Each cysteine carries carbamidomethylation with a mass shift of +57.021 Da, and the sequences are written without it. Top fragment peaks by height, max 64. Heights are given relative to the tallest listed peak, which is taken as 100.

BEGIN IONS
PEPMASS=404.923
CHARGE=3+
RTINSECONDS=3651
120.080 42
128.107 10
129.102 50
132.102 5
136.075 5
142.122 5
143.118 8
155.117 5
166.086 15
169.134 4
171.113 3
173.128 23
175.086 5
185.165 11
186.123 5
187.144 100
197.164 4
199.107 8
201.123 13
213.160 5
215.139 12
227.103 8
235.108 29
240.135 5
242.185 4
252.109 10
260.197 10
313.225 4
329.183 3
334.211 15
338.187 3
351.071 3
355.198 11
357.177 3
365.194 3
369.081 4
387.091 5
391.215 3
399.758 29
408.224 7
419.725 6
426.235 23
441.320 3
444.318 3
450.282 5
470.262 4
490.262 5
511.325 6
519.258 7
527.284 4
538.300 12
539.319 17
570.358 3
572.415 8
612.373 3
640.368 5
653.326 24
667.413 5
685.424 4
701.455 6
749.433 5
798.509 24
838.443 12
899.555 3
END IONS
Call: TLVTPEKAIKL, almost certain, 99%
Modified residues: none
Theoretical neutral mass: 1211.7489 Da
Bonds covered: 9 of 10
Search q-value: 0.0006
Precursor neutral mass: 1211.747 Da
Order not shown by the fragments: T1-L2
Interpreted peaks: 132.102 -> y1+, 260.197 -> y2+, 187.144 -> y3++, 444.318 -> y4+, 572.415 -> y5+, 701.455 -> y6+, 798.509 -> y7+, 399.758 -> y7++, 899.555 -> y8+, 450.282 -> y8++, 215.139 -> b2+, 242.185 -> y2-H2O+, 313.225 -> int KAI, 329.183 -> int EKA, 355.198 -> int PEK, 426.235 -> int PEKA, 441.320 -> int KAIK, 539.319 -> int PEKAI, 667.413 -> int PEKAIK

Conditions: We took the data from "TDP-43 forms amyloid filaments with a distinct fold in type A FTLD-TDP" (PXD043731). Sample origin: Homo sapiens. Protein digestion was performed with chymotrypsin. The peptide ions were fragmented by HCD; the mass spectrometer was Orbitrap Eclipse.